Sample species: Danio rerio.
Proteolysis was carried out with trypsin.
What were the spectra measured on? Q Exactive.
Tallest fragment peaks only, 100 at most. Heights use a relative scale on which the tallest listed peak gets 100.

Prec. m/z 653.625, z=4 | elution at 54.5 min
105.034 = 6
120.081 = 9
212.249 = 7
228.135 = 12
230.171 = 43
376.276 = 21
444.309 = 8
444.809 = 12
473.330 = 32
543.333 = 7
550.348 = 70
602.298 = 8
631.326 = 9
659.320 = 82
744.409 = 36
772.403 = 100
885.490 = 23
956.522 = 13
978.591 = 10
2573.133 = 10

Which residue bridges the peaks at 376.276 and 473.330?
Observed 97.054, residue mass 97.053, matched to proline (P).

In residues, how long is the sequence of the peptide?
19 residues in total.

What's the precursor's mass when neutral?
Taking the proton mass 1.00728 off the m/z and then multiplying by 4 gives 2610.471 Da.

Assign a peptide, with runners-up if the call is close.
[TMT6plex]-DAGEGLLAVQITDPDGK[TMT6plex]PK[TMT6plex]
Match probability: 99%
Close rivals: none close

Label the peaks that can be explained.
772.40 -> b6 | 659.32 -> b5 | 550.35 -> y6++ | 230.17 -> intact tag | 744.41 -> a6 | 473.33 -> y2 | 885.49 -> b7 | 376.28 -> y1 | 956.52 -> b8 | 228.14 -> internal VQ | 631.33 -> a5 | 602.30 -> b4 | 444.31 -> y4++

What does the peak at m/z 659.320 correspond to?
The ion at m/z 659.320 is b5, corresponding to the first 5 residues (DAGEG), charge 1+.

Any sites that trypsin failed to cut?
None.